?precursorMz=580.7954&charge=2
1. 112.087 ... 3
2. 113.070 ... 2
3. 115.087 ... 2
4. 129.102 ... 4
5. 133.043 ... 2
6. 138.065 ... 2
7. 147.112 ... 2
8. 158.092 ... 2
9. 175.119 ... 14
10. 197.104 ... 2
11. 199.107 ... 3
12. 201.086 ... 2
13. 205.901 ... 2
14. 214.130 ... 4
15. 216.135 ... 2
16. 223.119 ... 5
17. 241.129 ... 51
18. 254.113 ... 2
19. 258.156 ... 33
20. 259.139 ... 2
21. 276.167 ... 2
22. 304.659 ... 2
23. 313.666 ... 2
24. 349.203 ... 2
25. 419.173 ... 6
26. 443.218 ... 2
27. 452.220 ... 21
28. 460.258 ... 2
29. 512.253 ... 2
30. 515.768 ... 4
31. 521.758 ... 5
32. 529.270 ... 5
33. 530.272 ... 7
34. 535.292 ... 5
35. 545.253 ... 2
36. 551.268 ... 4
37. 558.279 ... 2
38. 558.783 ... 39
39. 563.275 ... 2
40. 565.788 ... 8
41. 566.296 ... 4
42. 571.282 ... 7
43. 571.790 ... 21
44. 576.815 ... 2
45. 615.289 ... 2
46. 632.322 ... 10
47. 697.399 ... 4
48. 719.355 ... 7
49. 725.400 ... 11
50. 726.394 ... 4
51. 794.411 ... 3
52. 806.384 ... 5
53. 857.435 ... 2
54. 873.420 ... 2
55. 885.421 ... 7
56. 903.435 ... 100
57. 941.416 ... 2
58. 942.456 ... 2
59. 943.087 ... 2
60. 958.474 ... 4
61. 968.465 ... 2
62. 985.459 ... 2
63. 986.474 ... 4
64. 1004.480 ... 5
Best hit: TRPSSPVC(+57.02)TR, probability 0.99
Modifications: carbamidomethylation on C8
Formula: C46H81N17O16S
Precursor error: -0.5 ppm
Explained intensity: 72%
Bond coverage: 9 of 9
Identified fragments:
175.119 y1
276.167 y2
632.322 y5
719.355 y6
806.384 y7
903.435 y8
452.220 y8^2+
530.272 y9^2+
258.156 b2
529.270 b5
313.666 b6^2+
725.400 b7
885.421 b8
443.218 b8^2+
986.474 b9
158.092 y1-NH3
259.139 y2-NH3
419.173 y3-NH3
615.289 y5-NH3
521.758 y9-NH3^2+
241.129 b2-NH3
512.253 b5-NH3
304.659 b6-H2O^2+
968.465 b9-H2O
697.399 a7
857.435 a8
958.474 a9
571.790 p-H2O^2+
112.087 imm R-NH3
133.043 imm C(cam)

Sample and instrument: Conditions of this sample: run type: standard. Fragmentation used: HCD. The sample consists of synthetic peptides.